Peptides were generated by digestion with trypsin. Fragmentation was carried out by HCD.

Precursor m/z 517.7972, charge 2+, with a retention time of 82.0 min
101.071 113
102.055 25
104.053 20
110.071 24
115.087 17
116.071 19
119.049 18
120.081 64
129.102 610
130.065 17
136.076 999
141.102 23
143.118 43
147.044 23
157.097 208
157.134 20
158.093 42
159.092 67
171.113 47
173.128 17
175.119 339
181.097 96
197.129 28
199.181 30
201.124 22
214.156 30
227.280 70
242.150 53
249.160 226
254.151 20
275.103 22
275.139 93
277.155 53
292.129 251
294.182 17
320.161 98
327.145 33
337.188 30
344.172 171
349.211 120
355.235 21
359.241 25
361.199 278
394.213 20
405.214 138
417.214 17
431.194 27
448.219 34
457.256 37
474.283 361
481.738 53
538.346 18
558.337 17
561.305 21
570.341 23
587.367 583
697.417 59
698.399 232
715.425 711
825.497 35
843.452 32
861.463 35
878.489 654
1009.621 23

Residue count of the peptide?
Residue count: 7.

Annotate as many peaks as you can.
101.07  Q immonium
129.10  a1
136.08  Y immonium
157.10  b1
158.09  y1-NH3
159.09  W immonium
175.12  y1
214.16  internal-QL-CO
242.15  internal-QL
292.13  internal-YQ
320.16  b2
344.17  y2-NH3
355.24  internal-QLI
361.20  y2
405.21  internal-YQL
431.19  b3-NH3
448.22  b3
457.26  y3-NH3
474.28  y3
561.31  b4
570.34  y4-NH3
587.37  y4
698.40  y5-NH3
715.43  y5
861.46  y6-NH3
878.49  y6

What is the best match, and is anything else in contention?
1. [Carbamyl]-LYQLIWR	high